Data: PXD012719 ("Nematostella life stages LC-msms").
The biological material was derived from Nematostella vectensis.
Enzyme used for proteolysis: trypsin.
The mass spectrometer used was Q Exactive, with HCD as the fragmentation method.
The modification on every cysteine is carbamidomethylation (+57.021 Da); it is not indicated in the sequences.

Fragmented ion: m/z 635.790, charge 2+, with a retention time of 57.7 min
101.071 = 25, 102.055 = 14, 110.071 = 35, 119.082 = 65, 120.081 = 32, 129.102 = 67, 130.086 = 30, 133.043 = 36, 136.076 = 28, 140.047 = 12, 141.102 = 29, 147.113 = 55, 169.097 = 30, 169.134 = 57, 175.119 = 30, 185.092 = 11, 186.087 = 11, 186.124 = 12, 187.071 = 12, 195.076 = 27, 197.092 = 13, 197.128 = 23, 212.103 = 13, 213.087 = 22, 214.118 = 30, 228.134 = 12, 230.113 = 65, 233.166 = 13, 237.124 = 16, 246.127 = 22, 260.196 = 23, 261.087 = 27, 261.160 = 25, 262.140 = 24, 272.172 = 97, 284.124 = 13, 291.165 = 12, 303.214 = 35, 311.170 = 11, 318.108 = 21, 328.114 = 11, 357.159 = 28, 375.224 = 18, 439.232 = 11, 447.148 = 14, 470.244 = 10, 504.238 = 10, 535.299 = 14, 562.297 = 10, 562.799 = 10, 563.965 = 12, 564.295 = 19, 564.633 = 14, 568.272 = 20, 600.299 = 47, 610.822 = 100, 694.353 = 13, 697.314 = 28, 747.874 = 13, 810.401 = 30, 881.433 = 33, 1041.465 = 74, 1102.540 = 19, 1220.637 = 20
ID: TQCALEEYTR (firm, 99%)
Modified residues: only the fixed ones | Chemical formula: C52H83N15O20S | Matched intensity: 25% | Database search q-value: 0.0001 | From protein: Uncharacterized protein (NEMVEDRAFT_v1g189134, A7SF49) | Location: 293-302 | Neutral mass: 1269.565 Da | Order not fixed by the main ion series: T1-Q2, Y8-T9
Interpreted peaks:
m/z 175.119: y1
m/z 439.232: y3
m/z 568.272: y4
m/z 697.314: y5
m/z 810.401: y6
m/z 881.433: y7
m/z 1041.465: y8
m/z 230.113: b2
m/z 212.103: b2-H2O
m/z 213.087: b2-NH3
m/z 101.071: immonium Q
m/z 102.055: immonium E
m/z 133.043: immonium C(cam)
m/z 136.076: immonium Y